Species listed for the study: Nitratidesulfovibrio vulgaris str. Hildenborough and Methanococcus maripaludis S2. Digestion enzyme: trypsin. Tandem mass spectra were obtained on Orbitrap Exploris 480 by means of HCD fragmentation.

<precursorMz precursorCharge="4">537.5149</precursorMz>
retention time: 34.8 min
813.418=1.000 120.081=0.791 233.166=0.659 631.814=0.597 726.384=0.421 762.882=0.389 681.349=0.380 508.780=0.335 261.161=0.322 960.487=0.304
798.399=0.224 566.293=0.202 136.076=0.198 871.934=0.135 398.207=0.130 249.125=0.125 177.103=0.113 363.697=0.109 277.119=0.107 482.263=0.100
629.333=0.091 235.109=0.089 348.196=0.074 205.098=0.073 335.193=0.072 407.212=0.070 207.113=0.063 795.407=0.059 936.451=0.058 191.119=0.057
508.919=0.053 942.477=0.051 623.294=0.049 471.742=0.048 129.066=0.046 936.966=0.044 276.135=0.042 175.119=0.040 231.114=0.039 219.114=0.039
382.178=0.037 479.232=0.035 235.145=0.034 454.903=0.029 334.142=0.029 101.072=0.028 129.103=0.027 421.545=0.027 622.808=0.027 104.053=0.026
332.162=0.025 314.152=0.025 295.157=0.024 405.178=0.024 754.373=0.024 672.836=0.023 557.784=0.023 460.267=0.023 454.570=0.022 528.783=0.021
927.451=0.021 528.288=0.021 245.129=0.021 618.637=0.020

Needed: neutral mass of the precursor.
Neutral mass: 2146.030 Da; formula: (m/z − 1.00728) × 4.

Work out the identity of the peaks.
y(1) +R (175.119); y(3) +RE (460.267); y(4)(2+) +E (295.157); y(8)(2+) (508.780); y(9)(2+) +D (566.293); y(10)(2+) +M (631.814); y(10)(3+) (421.545); y(11)(2+) +V (681.349); y(11)(3+) (454.570); y(12)(2+) +Y (762.882); y(12)(3+) (508.919); y(13)(2+) +A (798.399); y(14)(2+) +F (871.934); y(15)(2+) +E (936.451); b(2) +AG (129.066); b(3) +F (276.135); b(4) +E (405.178); y(9)-17(2+) (557.784); y(10)-18(2+) (622.808); y(11)-17(2+) (672.836); y(12)-17(2+) (754.373); y(15)-18(2+) (927.451); a(2) (101.072); internal GF-28 (177.103); internal FA-28 (191.119); internal GF (205.098); internal AY-28 (207.113); internal FA (219.114); internal AY (235.109); internal FE-28 (249.125); internal FE (277.119); internal GFE (334.142); internal FAY (382.178); imm M (104.053); imm F (120.081); imm Y (136.076); y(11)(3+) 13C (454.903)

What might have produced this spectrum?
AGFEFAYVMDGLKEERER
Match confidence: very high, 99%
Likely interfering peptide: IFSPFFSTK, 2+, precursor 537.29. Ions: b(2) (261.161); y(3) (335.193); y(4) (482.263); y(5) (629.333); y(6) (726.384); y(7) (813.418); y(8) (960.487)